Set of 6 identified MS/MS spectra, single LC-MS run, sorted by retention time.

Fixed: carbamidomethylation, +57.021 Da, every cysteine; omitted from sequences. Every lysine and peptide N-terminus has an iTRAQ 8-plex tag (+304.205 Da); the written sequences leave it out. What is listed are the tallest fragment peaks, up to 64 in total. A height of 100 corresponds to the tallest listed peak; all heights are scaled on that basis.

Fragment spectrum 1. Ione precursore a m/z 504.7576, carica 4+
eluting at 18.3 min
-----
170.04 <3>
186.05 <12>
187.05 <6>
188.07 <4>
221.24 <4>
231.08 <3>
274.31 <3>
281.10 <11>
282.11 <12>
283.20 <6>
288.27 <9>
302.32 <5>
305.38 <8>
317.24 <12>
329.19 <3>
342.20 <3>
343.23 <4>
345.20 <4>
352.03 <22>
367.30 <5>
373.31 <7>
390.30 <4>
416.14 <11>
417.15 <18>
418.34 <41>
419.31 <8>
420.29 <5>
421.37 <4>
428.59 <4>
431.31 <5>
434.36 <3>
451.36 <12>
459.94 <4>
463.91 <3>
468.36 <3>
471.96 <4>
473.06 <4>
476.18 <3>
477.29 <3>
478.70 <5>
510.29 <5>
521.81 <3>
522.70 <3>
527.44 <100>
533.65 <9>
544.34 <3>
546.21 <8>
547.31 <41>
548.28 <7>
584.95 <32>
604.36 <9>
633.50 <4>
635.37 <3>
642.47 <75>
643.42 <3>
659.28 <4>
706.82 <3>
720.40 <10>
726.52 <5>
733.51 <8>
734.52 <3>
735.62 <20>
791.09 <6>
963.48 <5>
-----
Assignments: {"343.23": "y3²⁺", "352.03": "y6³⁺", "418.34": "b1", "419.31": "b1 M+1", "434.36": "y1-NH3", "451.36": "y1", "527.44": "y6²⁺", "533.65": "y11³⁺", "547.31": "b2", "548.28": "b2 M+1", "584.95": "y7²⁺", "604.36": "b3", "642.47": "y8²⁺", "733.51": "b4", "734.52": "b4 M+1", "735.62": "y10²⁺", "963.48": "b6"}
Proposed sequence: LEGEDDPDRSM[Oxidation]K
Certainty: high, 99%
Explained intensity: 61%
From protein: Chromogranin-A (Chga, P10354)
Observed mass: 2015.001 Da

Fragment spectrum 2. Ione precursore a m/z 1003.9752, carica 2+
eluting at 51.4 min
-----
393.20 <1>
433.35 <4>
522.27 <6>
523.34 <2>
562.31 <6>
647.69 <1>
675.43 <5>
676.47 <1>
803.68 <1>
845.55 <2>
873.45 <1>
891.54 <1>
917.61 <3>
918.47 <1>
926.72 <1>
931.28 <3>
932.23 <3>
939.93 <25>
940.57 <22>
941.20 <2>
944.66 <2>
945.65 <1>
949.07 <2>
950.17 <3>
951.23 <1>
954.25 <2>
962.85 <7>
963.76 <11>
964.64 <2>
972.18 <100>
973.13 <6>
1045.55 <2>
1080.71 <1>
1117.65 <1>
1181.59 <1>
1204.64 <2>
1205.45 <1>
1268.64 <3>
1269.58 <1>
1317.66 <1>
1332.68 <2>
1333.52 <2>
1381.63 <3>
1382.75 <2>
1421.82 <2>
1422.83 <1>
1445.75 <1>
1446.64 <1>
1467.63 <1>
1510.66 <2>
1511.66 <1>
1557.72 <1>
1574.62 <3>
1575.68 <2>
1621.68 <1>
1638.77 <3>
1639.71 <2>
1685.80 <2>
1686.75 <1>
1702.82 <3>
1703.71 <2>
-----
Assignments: {"433.35": "b1", "522.27": "y4", "523.34": "y4 M+1", "562.31": "b2", "675.43": "b3", "676.47": "b3 M+1", "931.28": "y7", "944.66": "b6-H2O", "1045.55": "y8", "1332.68": "y11", "1333.52": "y11 M+1", "1574.62": "y13", "1575.68": "y13 M+1"}
Proposed sequence: QELSTVNM[Oxidation]M[Oxidation]DEFAR
Certainty: fairly high, 90%
Explained intensity: 14%
Observed mass: 2005.936 Da

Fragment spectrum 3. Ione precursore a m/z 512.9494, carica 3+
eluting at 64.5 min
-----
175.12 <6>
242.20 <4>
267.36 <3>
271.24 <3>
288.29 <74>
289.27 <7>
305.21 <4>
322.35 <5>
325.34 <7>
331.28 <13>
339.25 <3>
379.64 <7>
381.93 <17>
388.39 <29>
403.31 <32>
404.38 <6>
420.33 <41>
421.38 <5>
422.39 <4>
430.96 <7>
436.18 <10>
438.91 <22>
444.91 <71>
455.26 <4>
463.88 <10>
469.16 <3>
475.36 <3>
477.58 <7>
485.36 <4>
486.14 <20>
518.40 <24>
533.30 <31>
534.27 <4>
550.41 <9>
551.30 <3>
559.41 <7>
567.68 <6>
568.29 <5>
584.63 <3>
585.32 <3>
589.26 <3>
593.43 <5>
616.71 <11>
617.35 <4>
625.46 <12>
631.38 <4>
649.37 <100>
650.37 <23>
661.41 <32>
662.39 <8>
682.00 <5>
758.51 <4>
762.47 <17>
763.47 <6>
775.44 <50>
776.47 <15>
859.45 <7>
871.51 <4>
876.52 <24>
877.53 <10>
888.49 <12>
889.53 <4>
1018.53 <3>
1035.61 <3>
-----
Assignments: {"175.12": "y1", "271.24": "y2-NH3", "288.29": "y2", "325.34": "y5²⁺", "331.28": "b3²⁺", "381.93": "y6²⁺", "388.39": "b4²⁺", "403.31": "y3", "404.38": "y3 M+1", "420.33": "b1", "421.38": "b1 M+1", "438.91": "y7²⁺", "444.91": "b5²⁺", "485.36": "y4-NH3", "518.40": "b6²⁺", "533.30": "b2", "534.27": "b2 M+1", "550.41": "y9-H2O²⁺", "625.46": "b8²⁺", "631.38": "y5-H2O", "649.37": "y5", "650.37": "y5 M+1", "661.41": "b3", "662.39": "b3 M+1", "682.00": "b9²⁺", "758.51": "b4-NH3", "762.47": "y6", "763.47": "y6 M+1", "775.44": "b4", "776.47": "b4 M+1", "859.45": "y7-NH3", "871.51": "b5-NH3", "876.52": "y7", "877.53": "y7 M+1", "888.49": "b5", "889.53": "b5 M+1", "1018.53": "b6-NH3", "1035.61": "b6"}
Proposed sequence: DLQNLM[Oxidation]VDLR
Certainty: high, 99%
Explained intensity: 83%
From protein: Mitochondrial potassium channel (Ccdc51, Q5PPN7)
Observed mass: 1535.826 Da

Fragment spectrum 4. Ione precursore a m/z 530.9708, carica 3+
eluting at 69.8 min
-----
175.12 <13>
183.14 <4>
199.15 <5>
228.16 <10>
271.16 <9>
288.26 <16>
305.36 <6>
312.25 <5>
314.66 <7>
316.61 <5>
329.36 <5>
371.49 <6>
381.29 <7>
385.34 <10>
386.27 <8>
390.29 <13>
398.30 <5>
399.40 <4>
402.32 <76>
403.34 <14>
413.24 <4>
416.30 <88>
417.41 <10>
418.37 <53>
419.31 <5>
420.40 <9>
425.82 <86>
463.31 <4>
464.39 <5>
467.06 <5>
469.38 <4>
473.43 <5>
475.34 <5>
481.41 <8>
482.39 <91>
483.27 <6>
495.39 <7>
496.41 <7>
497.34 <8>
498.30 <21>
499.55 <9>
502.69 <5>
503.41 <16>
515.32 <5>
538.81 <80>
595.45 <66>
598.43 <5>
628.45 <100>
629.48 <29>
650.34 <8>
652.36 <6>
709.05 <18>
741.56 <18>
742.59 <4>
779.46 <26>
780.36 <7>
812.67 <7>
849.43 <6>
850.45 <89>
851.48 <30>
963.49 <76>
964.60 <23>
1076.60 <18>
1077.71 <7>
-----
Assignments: {"175.12": "y1", "271.16": "y2-NH3", "288.26": "y2", "314.66": "y5²⁺", "371.49": "y6²⁺", "385.34": "y3-NH3", "390.29": "b4²⁺", "402.32": "y3", "403.34": "y3 M+1", "420.40": "b1", "425.82": "b5²⁺", "473.43": "b6-H2O²⁺", "482.39": "b6²⁺", "497.34": "y4-H2O", "498.30": "y4-NH3", "503.41": "b2-H2O", "515.32": "y4", "538.81": "b7²⁺", "595.45": "b8²⁺", "628.45": "y5", "629.48": "y5 M+1", "650.34": "b3", "652.36": "b9²⁺", "709.05": "b10²⁺", "741.56": "y6", "742.59": "y6 M+1", "779.46": "b4", "780.36": "b4 M+1", "812.67": "y7", "850.45": "b5", "851.48": "b5 M+1", "963.49": "b6", "964.60": "b6 M+1", "1076.60": "b7", "1077.71": "b7 M+1"}
Proposed sequence: DTEEALLINLR
Certainty: high, 99%
Explained intensity: 77%
Observed mass: 1589.891 Da

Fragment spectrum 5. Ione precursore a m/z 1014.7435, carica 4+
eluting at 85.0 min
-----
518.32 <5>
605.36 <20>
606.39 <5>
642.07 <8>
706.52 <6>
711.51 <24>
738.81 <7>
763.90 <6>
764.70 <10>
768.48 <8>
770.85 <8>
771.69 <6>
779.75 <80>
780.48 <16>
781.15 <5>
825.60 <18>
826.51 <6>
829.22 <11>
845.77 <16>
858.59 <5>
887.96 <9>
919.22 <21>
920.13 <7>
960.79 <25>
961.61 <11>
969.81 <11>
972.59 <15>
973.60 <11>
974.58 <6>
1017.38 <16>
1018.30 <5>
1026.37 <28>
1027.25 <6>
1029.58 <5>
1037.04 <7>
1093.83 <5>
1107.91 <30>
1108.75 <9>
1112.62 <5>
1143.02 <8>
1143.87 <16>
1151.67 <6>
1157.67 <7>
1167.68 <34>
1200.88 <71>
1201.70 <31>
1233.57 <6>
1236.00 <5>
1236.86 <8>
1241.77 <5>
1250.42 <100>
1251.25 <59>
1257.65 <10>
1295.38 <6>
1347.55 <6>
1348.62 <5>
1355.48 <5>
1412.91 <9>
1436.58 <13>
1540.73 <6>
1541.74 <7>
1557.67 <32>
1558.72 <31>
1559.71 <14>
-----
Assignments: {"518.32": "y4", "605.36": "y5", "606.39": "y5 M+1", "642.07": "b10²⁺", "706.52": "b11²⁺", "711.51": "b4", "763.90": "b12²⁺", "768.48": "y6", "779.75": "y13²⁺", "825.60": "y7", "826.51": "y7 M+1", "829.22": "y14²⁺", "845.77": "b13²⁺", "919.22": "b14²⁺", "969.81": "b15²⁺", "972.59": "y8", "973.60": "y8 M+1", "1026.37": "b16²⁺", "1107.91": "b17²⁺", "1112.62": "b8", "1143.02": "b18²⁺", "1151.67": "b9-H2O", "1200.88": "b19²⁺", "1233.57": "y10", "1250.42": "b20²⁺", "1347.55": "y11", "1348.62": "y11 M+1", "1355.48": "b22²⁺", "1540.73": "y13-NH3", "1541.74": "y13-NH3 M+1", "1557.67": "y13", "1558.72": "y13 M+1"}
Proposed sequence: HGVITGQDGIEDYFTLYADVPLNNM[Oxidation]FGYSTELR
Certainty: high, 99%
Explained intensity: 62%
From protein: Elongation factor G, mitochondrial (Gfm1, Q07803)
Observed mass: 4054.945 Da

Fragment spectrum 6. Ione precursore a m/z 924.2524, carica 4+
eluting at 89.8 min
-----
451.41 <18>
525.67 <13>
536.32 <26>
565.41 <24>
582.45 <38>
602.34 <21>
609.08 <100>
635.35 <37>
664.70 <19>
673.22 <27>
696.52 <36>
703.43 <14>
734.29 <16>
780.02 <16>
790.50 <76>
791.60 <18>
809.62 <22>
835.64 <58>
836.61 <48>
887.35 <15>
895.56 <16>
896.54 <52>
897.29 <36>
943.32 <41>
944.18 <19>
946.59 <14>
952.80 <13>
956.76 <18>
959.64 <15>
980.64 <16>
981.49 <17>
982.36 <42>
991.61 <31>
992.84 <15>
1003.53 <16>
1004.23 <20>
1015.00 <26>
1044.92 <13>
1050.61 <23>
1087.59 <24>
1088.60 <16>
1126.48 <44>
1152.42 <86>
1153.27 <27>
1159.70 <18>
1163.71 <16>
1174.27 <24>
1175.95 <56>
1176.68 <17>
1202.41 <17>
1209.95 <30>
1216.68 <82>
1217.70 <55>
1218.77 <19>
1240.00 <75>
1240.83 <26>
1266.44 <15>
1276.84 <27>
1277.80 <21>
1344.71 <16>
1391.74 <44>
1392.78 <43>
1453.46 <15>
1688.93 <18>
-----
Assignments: {"536.32": "y4", "565.41": "b2", "582.45": "b7²⁺", "609.08": "y11²⁺", "635.35": "y5", "790.50": "b4", "791.60": "b4 M+1", "835.64": "y7", "895.56": "b13²⁺", "896.54": "y16²⁺", "980.64": "b15²⁺", "991.61": "y9", "1003.53": "y18²⁺", "1044.92": "b16²⁺", "1050.61": "b6", "1126.48": "b17²⁺", "1152.42": "y21²⁺", "1163.71": "b7", "1175.95": "b18²⁺", "1209.95": "y22²⁺", "1216.68": "y11", "1217.70": "y11 M+1", "1240.00": "b19²⁺", "1266.44": "y23²⁺", "1276.84": "b8", "1277.80": "b8 M+1", "1344.71": "y12", "1391.74": "b9", "1392.78": "b9 M+1", "1688.93": "b12"}
Proposed sequence: M[Oxidation]LPQPYLLDPSITLGQYVQPQGVTVVDFVR
Certainty: high, 99%
Explained intensity: 61%
From protein: Elongation factor Ts, mitochondrial (Tsfm, Q9QYU2)
Observed mass: 3692.980 Da

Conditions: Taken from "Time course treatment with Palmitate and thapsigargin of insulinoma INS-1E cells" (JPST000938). The sample was sourced from Rattus rattus. Proteins were proteolysed with trypsin. The measurements used LTQ Orbitrap Velos as the mass spectrometer and CID for fragmentation. Expect fragment mass errors of up to 0.5 m/z.